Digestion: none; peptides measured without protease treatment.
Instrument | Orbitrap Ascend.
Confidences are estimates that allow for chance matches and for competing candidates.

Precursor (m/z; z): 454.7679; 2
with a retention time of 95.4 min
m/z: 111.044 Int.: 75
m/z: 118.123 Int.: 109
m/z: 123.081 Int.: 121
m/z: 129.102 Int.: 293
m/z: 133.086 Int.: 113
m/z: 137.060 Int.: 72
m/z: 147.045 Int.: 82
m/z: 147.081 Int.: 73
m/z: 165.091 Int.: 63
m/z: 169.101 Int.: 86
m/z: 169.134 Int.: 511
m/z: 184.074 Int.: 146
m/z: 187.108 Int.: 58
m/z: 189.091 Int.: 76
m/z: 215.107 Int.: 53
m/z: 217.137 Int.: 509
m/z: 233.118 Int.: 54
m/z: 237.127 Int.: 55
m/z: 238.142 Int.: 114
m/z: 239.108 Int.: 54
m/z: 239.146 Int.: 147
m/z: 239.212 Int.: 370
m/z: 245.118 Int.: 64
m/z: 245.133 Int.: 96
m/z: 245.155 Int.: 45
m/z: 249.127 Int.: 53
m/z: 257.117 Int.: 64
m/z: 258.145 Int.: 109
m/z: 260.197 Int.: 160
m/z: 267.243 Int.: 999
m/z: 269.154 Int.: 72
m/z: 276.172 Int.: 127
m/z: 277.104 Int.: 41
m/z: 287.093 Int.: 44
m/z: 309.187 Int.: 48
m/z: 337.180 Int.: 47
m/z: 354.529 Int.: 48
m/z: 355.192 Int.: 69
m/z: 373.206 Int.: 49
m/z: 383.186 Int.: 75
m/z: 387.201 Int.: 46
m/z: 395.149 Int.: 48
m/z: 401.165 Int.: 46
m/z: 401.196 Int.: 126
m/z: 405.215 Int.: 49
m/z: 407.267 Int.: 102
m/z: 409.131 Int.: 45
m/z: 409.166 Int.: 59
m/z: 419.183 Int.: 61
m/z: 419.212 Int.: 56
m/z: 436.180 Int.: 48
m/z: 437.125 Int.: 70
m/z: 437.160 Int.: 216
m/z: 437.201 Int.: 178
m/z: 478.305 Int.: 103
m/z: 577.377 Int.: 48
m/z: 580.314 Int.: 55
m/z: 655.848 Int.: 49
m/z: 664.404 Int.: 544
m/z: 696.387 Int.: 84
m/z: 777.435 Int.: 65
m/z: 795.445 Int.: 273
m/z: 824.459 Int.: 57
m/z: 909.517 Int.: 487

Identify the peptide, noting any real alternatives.
IMSVAFKL, 0.99

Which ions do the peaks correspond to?
217.137: a2 | 245.133: b2 | 258.145: internal SVA | 260.197: y2 | 405.215: internal SVAF | 407.267: y3 | 478.305: y4 | 577.377: y5 | 664.404: y6 | 777.435: b7 | 795.445: y7